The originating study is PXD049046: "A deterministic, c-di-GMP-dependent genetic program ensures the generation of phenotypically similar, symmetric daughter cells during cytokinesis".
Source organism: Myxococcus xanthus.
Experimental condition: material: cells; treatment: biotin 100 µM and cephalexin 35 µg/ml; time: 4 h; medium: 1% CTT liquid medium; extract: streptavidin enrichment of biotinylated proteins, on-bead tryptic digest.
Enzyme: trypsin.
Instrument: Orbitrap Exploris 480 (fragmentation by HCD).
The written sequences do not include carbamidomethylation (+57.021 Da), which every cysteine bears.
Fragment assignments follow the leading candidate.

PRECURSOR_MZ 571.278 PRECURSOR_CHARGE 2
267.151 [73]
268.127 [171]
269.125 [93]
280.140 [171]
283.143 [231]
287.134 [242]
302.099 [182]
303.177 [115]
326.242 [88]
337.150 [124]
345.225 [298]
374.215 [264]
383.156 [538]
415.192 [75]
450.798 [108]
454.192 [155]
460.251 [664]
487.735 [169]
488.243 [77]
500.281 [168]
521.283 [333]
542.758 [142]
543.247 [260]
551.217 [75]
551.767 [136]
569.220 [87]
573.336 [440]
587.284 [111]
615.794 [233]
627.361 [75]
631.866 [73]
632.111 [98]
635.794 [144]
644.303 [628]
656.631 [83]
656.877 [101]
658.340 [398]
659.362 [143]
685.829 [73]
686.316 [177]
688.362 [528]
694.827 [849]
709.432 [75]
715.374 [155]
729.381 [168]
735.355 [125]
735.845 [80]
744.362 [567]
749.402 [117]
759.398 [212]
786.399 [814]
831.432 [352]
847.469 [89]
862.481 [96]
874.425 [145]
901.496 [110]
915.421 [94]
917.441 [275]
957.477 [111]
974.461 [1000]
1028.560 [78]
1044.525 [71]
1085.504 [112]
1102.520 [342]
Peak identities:
ion	m/z
b3	383.156
y6	658.340
y7	759.398
y4	488.243
Proposed peptide: (+42.01)-NEPTAVTDPR [90%]
Mods: acetylation on the N-terminus; Calculated monoisotopic mass: 1140.5411 Da; Matched intensity: 9%; Bond coverage: 3 of 9; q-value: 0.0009; Protein match: Protein kinase (HNV28_27070, A0A7Y4IMF5); Taxon: Myxococcus xanthus; Observed mass: 1140.541 Da; Stretches of unproven order: N1-P3, A5-V6, T7-R10
Further peaks fit a co-eluting peptide: IIVTGGAQGMGAHFAQR, charge 3, m/z 571.97; its peaks: y2 303.177, b3 326.242, y3 374.215, y4 521.283, y6 729.381, y7 786.399, y8 917.441, y9 974.461, y10 1102.520